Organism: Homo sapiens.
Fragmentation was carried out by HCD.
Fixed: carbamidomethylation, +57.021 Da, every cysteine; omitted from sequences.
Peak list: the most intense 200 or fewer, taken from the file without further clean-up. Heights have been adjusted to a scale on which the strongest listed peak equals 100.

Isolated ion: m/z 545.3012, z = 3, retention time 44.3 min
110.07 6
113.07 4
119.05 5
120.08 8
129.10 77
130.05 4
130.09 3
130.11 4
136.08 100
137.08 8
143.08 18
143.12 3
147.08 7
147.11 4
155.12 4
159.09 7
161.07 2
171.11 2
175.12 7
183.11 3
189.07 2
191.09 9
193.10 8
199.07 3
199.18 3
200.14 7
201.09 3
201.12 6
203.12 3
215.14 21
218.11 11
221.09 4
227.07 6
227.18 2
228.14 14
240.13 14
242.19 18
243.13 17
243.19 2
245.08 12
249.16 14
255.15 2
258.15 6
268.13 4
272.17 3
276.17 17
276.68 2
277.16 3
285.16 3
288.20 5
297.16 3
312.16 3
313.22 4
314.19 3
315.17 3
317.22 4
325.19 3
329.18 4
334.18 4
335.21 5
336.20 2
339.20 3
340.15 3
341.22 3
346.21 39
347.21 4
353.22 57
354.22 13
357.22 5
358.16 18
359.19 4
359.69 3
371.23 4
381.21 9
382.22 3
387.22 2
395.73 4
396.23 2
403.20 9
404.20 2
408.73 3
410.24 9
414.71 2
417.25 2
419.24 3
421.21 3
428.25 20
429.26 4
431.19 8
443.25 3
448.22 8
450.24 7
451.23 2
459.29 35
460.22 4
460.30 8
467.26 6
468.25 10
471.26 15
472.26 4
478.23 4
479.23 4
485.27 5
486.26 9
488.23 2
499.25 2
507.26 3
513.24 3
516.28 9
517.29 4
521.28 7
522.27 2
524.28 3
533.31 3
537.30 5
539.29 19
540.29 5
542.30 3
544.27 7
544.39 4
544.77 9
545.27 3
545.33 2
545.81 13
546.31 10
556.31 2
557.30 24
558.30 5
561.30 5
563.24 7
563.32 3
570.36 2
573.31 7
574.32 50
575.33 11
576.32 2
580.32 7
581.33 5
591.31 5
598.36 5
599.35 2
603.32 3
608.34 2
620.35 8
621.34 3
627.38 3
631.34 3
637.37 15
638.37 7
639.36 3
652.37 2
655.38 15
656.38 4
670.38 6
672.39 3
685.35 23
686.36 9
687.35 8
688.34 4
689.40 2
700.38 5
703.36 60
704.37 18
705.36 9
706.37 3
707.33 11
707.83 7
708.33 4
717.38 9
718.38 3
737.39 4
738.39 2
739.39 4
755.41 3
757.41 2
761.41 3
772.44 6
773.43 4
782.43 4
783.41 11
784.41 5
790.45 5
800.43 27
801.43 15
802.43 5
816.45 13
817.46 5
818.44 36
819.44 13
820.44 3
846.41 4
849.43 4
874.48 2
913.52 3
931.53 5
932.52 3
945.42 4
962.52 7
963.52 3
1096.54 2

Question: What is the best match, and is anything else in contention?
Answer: EKLNIGYIEDLKAQ
Estimated confidence: very high, 99%

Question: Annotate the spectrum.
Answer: 130.05 y1-NH3+ | 136.08 immonium Y | 137.08 immonium Y 13C | 143.12 int IG-CO | 147.08 y1+ | 171.11 int IG | 193.10 int GY-CO | 200.14 int KA | 201.09 y2-NH3+ | 215.14 int IE-CO | 218.11 y2+ | 221.09 int GY | 227.07 int ED-H2O | 228.14 int LN | 240.13 b2-H2O+ | 242.19 int KL | 243.13 int IE | 243.19 int KL 13C | 245.08 int ED | 249.16 int YI-CO | 258.15 b2+ | 277.16 int YI | 285.16 int NIG | 313.22 int LKA | 329.18 y3-NH3+ | 334.18 int IGY | 340.15 int IED-H2O | 341.22 int LNI | 346.21 y3+ | 347.21 y3+ 13C | 353.22 b3-H2O+ | 354.22 b3-H2O+ 13C | 357.22 int DLK | 358.16 int IED | 371.23 b3+ | 408.73 y7++ | 428.25 int DLKA | 429.26 int DLKA 13C | 448.22 int NIGY | 459.29 y4+ | 460.30 y4+ 13C | 467.26 b4-H2O+ | 468.25 b4-NH3+ | 485.27 b4+ | 486.26 int EDLK | 522.27 b9-NH3++ | 556.31 y5-H2O+ | 557.30 y5-NH3+ | 558.30 y5-NH3+ 13C | 570.36 a5+ | 574.32 y5+ | 575.33 y5+ 13C | 598.36 b5+ | 637.37 b6-H2O+ | 638.37 b6-H2O+ 13C | 655.38 b6+ | 656.38 b6+ 13C | 685.35 y6-H2O+ | 686.36 y6-H2O+ 13C | 700.38 b12-NH3++ | 703.36 y6+ | 704.37 y6+ 13C | 790.45 a7+ | 800.43 b7-H2O+ | 801.43 b7-H2O+ 13C | 802.43 b7-H2O+ 13C2 | 816.45 y7+ | 817.46 y7+ 13C | 818.44 b7+ | 819.44 b7+ 13C | 820.44 b7+ 13C2 | 913.52 b8-H2O+ | 931.53 b8+ | 932.52 b8+ 13C

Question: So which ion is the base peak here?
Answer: mz=136.08; ion=immonium Y; description=the immonium ion of tyrosine